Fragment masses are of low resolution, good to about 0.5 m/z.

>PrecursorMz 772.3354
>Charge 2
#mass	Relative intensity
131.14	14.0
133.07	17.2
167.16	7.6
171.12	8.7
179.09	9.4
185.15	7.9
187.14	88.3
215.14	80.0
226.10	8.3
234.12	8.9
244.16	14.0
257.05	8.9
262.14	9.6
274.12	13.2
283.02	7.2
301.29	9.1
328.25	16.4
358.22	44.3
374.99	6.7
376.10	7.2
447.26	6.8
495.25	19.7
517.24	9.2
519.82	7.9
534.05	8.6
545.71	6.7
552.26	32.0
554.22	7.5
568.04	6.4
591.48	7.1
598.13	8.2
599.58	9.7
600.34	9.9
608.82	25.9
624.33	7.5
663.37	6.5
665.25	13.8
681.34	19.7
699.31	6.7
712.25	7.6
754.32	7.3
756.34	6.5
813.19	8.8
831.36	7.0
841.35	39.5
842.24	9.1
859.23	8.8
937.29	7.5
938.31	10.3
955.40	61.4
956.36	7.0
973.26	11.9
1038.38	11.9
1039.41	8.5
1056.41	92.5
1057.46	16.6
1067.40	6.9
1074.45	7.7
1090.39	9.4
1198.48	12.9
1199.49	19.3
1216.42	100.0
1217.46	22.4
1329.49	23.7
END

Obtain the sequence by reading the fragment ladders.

At charge 2+, a precursor m/z of 772.3354 gives a neutral mass of 1542.656 Da.

y series read C-terminus first; origin at water plus a proton (19.018):
y2 244.16: +225.14 = tentatively K/Q + P, order unknown
y3 301.29: +57.13 = G
y4 358.22: +56.93 = G
y5 495.25: +137.03 = H
y6 552.26: +57.01 = G
y7 681.34: +129.08 = E
y8 841.35: +160.01 = C(+57.02)
y9 955.40: +114.05 = N
y10 1056.41: +101.01 = T
y11 1216.42: +160.01 = C(+57.02)
y12 1329.49: +113.07 = L/I
Final y -> MH+: 214.17 = tentatively D + V, or L/I + T, order unknown

b fragments, read from the N-terminus, starting with one proton (1.007):
b2 215.14: +214.13 = tentatively D + V, or L/I + T, order unknown
b3 328.25: +113.11 = L/I

What the steps support is (214.13 Da)LC(+57.02)TNC(+57.02)EGHGG(225.14 Da); they leave the rest open. Any L could be I.

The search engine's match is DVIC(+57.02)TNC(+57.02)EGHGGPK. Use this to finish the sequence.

214.13 Da is DV, whose residues add up to 214.095.
225.14 Da is PK, whose residues add up to 225.148.
The peptide's calculated mass is 1542.656 Da.

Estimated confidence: 99%
Assigned peaks: {"1216.42": "y11", "1056.41": "y10", "187.14": "a2", "215.14": "b2", "955.40": "y9", "358.22": "y4", "841.35": "y8", "552.26": "y6", "608.82": "y11++", "1329.49": "y12", "1217.46": "y11 13C", "681.34": "y7", "495.25": "y5", "1199.49": "y11-NH3", "1057.46": "y10 13C", "328.25": "b3", "244.16": "y2", "665.25": "y12++", "1198.48": "y11-H2O", "1038.38": "y10-H2O", "938.31": "y9-NH3", "842.24": "y8 13C", "301.29": "y3", "226.10": "y2-H2O", "519.82": "y10-H2O++", "937.29": "y9-H2O", "956.36": "y9 13C", "699.31": "b13++", "663.37": "y7-H2O"}